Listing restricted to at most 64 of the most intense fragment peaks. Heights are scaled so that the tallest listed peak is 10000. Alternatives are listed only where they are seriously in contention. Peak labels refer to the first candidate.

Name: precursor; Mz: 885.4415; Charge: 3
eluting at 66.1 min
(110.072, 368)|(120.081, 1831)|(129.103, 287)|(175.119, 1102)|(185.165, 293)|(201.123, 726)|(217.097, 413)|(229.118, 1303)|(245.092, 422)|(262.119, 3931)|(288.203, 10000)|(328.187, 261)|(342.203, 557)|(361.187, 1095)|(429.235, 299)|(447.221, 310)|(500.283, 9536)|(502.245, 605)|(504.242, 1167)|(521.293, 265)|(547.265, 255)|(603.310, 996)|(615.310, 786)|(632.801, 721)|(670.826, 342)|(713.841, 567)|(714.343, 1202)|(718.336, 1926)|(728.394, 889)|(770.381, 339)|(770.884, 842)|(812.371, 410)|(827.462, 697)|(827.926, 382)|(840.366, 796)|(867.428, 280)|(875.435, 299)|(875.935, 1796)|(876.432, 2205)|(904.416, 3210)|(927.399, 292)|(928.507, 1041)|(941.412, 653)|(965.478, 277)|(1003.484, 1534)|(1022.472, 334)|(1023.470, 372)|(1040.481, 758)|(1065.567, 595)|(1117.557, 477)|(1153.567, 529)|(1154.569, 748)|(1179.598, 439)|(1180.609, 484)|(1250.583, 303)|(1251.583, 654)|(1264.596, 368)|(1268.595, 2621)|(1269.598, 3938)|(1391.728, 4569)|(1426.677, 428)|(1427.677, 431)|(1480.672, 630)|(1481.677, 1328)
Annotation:
ion	m/z
imm H	110.072
imm F	120.081
y1	175.119
int. LS	201.123
int. EV	229.118
y2	288.203
int. VLD	328.187
int. DLL	342.203
int. DLLS	429.235
y4	500.283
y5	615.310
y12(2+)	713.841
y12(2+) iso1	714.343
y6	728.394
y13(2+)	770.381
y13(2+) iso1	770.884
y7	827.462
y15-18(2+)	875.435
y15-18(2+) iso1	875.935
y15-18(2+) iso2	876.432
y8	928.507
y9	1065.567
y19-18(2+)	1117.557
y12	1426.677
y12 iso1	1427.677
Sequence: [+43.0058]-NFPQEVKDLLSC[+57.0215]NHTVLDPDLR with an M+1 precursor
Posterior probability: 0.90
Close rivals: -
Mods: carbamylation on the N-terminus and carbamidomethylation on C12 | Monoisotopic mass: 2652.2966 Da | Share of listed intensity explained: 50% | Taxon: Homo sapiens | Measured neutral mass: 2653.303 Da (M+1 peak)

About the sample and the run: Source organism: Homo sapiens. Conditions of this sample: material: bladder tissue; method: LC-MS/MS, Q Exactive HF. The method of fragmentation was HCD.